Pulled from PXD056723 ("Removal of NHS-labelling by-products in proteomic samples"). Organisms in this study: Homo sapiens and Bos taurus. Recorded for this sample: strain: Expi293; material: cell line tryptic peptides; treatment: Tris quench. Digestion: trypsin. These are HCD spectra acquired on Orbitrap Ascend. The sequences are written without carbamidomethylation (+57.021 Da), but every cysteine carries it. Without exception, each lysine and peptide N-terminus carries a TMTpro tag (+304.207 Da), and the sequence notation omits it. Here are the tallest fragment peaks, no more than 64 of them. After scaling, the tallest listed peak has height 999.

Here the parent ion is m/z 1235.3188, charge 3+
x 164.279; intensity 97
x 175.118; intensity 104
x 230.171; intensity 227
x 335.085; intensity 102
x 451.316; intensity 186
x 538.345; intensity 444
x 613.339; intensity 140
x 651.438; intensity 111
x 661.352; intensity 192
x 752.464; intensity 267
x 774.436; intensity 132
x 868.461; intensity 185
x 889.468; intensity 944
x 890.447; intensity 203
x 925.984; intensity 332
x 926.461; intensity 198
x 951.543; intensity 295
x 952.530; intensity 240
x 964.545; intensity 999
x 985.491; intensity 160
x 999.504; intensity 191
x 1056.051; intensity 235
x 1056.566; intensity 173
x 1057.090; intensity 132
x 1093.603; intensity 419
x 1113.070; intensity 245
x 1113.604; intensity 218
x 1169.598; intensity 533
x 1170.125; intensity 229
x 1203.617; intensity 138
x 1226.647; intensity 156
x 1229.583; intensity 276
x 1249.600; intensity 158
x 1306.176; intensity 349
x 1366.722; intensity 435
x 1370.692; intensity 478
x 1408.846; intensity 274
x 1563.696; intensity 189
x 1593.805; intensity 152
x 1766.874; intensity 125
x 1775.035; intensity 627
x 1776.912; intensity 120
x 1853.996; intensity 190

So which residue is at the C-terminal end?
Lysine (K).

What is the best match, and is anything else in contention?
NNQLDPTSKEDFLNICIEPDTISK
Confidence: 0.99

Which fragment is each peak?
{"451.316": "y1", "538.345": "y2", "651.438": "y3", "661.352": "b3", "752.464": "y4", "774.436": "b4", "868.461": "b10^2", "889.468": "b5", "925.984": "b11^2", "964.545": "y6", "999.504": "b12^2", "1056.051": "b13^2", "1093.603": "y7", "1113.070": "b14^2", "1169.598": "b15^2", "1306.176": "b17^2", "1366.722": "y9", "1370.692": "b18^2", "1593.805": "y11", "1853.996": "y13"}

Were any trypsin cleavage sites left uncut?
No cut occurred after K9, so the count is 1.

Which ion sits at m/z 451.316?
The ion at m/z 451.316 is y1, corresponding to the last residue (K), charge 1+.

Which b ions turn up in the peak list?
b3, b4, b5, b10, b11, b12, b13, b14, b15, b17 and b18.

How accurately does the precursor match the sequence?
The theoretical value, m/z 1235.3272, yields a relative error of -6.8 ppm.